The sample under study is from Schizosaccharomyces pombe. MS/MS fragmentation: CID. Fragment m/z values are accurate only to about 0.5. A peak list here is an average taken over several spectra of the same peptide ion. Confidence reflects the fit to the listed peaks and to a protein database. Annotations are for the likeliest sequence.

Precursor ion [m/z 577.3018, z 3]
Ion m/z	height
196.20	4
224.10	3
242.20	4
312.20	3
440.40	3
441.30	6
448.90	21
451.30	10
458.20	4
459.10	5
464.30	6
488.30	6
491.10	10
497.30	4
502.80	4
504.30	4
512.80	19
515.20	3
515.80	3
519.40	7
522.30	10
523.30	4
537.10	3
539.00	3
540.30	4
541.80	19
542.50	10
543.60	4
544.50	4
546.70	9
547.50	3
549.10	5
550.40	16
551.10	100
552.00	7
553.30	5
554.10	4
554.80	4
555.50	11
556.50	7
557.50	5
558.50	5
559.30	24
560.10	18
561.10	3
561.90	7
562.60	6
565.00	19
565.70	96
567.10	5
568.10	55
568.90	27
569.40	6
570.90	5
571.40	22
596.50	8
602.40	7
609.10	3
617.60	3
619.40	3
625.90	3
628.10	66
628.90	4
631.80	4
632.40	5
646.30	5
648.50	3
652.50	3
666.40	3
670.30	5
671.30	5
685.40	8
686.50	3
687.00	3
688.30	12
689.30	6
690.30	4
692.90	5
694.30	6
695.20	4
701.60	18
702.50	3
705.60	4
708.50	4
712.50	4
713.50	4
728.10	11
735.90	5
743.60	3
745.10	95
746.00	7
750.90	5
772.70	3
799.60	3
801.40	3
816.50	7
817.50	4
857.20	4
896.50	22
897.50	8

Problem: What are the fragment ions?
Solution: y3 at 451.30 | y4 at 522.30 | y5 at 685.40 | y7 at 896.50 | y7^2 at 448.90 | y8^2 at 512.80 | y10^2 at 628.10 | y11^2 at 701.60 | y12^2 at 745.10 | b2 at 242.20 | b5-H2O at 559.30 | b6-H2O at 688.30 | parent-H2O^3 at 571.40 | y5 M+1 at 686.50 | y7 M+1 at 897.50

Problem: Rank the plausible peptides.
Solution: QLSFTEKPNYAYLR, probability 99%

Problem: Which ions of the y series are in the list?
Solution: y3, y4, y5, y7, y8, y10, y11 and y12.

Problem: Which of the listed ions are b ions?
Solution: b2.